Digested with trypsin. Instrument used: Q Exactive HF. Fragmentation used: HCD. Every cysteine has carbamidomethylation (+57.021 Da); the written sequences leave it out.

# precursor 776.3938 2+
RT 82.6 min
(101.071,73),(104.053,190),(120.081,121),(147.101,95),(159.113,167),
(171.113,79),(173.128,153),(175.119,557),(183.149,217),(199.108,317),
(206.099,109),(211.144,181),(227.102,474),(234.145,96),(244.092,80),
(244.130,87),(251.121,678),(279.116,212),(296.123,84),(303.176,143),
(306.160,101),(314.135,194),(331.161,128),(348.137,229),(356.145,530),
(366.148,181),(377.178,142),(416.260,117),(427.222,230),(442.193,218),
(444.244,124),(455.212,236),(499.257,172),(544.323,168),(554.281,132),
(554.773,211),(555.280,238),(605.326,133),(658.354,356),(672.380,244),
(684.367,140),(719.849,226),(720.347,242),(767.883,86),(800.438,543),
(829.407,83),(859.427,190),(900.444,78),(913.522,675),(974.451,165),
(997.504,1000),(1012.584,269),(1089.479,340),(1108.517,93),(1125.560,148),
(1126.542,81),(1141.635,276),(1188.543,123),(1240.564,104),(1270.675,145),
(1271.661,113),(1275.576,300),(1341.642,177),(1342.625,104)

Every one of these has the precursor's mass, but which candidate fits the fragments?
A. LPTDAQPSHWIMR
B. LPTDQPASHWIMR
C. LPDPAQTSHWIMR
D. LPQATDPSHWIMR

Answer: B
Series b and y, matched ions: 10 for A, 13 for B, 7 for C and 7 for D.

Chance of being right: 0.99
Ion assignments: imm Q 101.071 | imm M 104.053 | y1 175.119 | a2 183.149 | b2 211.144 | internal PTD-H2O 296.123 | y2 306.160 | internal PTD 314.135 | b4 427.222 | internal PTDQ 442.193 | y8^2 499.257 | y9-H2O^2 554.281 | y9-NH3^2 554.773 | b5 555.280 | y4 605.326 | y12^2 719.849 | y12^2 M+1 720.347 | parent-NH3^2 767.883 | y6 829.407 | y7 900.444 | y8 997.504 | y9-NH3 1108.517 | y9 1125.560 | y11 1341.642
Probably mixed in: GGAPEEVLQQQLQR [z=2] - y2 303.176 | y3 416.260 | y4 544.323 | y5 672.380 | y6 800.438 | y7 913.522 | y8 1012.584 | y9 1141.635 | y10 1270.675